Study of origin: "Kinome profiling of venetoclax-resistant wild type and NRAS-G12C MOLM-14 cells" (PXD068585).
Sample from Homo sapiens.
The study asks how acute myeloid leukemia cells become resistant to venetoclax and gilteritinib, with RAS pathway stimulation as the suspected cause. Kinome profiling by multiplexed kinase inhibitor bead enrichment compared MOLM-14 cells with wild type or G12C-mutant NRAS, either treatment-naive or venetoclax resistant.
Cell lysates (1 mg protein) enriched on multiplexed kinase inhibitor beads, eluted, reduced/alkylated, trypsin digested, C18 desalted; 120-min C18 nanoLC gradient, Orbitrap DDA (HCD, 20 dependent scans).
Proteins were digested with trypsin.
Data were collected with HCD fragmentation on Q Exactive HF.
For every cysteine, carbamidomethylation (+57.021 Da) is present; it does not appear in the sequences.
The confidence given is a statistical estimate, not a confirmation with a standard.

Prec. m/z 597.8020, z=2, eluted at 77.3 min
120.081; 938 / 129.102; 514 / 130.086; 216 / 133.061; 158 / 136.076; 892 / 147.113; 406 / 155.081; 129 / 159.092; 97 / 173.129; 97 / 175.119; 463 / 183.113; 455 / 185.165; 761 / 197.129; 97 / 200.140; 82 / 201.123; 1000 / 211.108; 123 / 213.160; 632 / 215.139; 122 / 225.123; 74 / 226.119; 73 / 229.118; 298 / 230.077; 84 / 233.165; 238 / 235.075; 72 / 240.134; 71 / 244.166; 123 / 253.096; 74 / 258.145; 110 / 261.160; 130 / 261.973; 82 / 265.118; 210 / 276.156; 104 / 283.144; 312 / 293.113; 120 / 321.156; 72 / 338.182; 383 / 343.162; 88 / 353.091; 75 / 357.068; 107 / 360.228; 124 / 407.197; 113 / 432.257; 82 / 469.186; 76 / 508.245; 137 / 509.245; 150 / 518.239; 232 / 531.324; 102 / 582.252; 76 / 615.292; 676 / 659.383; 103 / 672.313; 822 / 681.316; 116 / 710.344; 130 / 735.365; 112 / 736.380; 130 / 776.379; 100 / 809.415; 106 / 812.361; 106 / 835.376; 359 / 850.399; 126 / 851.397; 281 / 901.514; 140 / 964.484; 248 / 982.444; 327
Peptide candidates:
1) VLFYGPPGCGK [almost certain]
Backbone bonds with an ion: 6 of 10 | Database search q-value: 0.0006 | Source protein: Transitional endoplasmic reticulum ATPase (VCP, P55072) | Protein positions: 514-524 | Precursor neutral mass: 1193.589 Da | Residues whose order the peaks leave open: V1-L2, P7-G10
Marked peaks:
- immonium F, 120.081
- y1-H2O, 129.102
- y1-NH3, 130.086
- immonium Y, 136.076
- y1, 147.113
- internal GP, 155.081
- a2, 185.165
- b2, 213.160
- internal LF-CO, 233.165
- internal LF, 261.160
- b3, 360.228
- internal PPGCG, 469.186
- y5, 518.239
- y6, 615.292
- y7, 672.313
- y8, 835.376
- y9, 982.444